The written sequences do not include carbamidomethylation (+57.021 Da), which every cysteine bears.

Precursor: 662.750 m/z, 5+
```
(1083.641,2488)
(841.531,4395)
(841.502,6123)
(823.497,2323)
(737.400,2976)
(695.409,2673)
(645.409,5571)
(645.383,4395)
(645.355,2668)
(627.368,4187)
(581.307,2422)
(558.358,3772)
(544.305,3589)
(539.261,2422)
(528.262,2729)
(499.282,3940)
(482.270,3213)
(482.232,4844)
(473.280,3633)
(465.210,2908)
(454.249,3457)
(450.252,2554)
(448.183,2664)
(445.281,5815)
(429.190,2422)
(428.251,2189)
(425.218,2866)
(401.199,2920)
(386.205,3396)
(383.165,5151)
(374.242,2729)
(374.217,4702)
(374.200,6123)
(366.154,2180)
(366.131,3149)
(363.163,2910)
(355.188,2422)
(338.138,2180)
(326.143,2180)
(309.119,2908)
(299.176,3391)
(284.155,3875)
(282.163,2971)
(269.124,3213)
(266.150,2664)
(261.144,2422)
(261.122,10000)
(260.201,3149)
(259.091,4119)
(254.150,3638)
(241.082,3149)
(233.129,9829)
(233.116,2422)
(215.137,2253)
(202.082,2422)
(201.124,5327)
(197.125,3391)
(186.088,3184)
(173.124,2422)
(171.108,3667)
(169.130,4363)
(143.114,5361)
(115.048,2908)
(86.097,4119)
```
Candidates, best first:
- GIEEVGPNNVPYIVATITSNSAGGQPVSLANLK: probable
Elemental formula: C145H237N39O49
Calculated monoisotopic mass: 3308.7252 Da
Explained intensity: 23%
Cleavages seen: 8 of 32
Species: Escherichia coli
Measured neutral mass: 3308.714 Da
Annotated peaks:
86.097 imm. L/I
143.114 a2
260.201 y2
374.242 y3
401.199 a4
428.251 y4-NH3
429.190 b4
445.281 y4
528.262 b5
558.358 y5
627.368 y6-H2O
645.383 y6
823.497 y8-H2O
841.502 y8

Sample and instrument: Organism(s): Escherichia coli. Recorded for this sample: extract: phosphopeptide enrichment. The digestion used trypsin. Acquisition instrument: TripleTOF 5600.